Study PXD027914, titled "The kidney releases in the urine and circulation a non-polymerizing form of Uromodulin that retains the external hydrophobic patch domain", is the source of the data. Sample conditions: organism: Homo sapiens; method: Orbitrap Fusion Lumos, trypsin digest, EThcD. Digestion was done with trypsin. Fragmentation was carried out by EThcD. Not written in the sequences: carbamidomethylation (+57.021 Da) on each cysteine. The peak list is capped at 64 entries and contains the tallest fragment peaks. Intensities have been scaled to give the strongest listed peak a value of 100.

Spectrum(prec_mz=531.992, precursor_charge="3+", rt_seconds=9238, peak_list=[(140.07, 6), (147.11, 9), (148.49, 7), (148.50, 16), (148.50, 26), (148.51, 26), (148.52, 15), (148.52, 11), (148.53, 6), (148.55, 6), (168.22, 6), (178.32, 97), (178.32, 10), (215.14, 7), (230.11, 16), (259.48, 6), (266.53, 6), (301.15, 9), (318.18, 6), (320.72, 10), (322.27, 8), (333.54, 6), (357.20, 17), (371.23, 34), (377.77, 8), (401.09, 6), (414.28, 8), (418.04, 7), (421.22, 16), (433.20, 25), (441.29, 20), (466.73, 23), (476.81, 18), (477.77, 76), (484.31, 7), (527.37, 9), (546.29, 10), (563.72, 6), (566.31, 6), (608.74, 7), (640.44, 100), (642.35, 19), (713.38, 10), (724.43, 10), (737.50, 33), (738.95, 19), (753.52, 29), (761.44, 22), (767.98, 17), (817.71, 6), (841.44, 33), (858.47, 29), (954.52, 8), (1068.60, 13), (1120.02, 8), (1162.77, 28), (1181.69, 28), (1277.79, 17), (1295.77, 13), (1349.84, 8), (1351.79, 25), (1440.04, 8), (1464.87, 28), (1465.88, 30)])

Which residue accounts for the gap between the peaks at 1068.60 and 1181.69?
The observed gap, 113.09, agrees with the residue mass of leucine or isoleucine (L/I), 113.08.

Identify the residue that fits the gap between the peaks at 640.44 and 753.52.
Taking the difference yields 113.08, in agreement with leucine or isoleucine (L/I), residue mass 113.08.

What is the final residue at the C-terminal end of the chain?
It is lysine (K).

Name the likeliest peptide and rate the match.
TQADLLAQLPLLGIK
Match confidence: very high, 99%

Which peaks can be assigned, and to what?
y1+	147.11
y6+	640.44
y6++	320.72
y7+	753.52
y8++	441.29
y9++	476.81
z4+	414.28
z5+	527.37
z7+	737.50
z11+	1162.77
z12+	1277.79
z14++	738.95
b2+	230.11
b3+	301.15
b6+	642.35
b7+	713.38
b8+	841.44
b9+	954.52
c3+	318.18
c4+	433.20
c5+	546.29
c8+	858.47
c10+	1068.60
c11+	1181.69
c13+	1351.79
c14+	1464.87
z13+H+	1349.84
c14+ isotope	1465.88

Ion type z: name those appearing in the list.
z4, z5, z7, z11, z12 and z14.

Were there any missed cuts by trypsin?
None.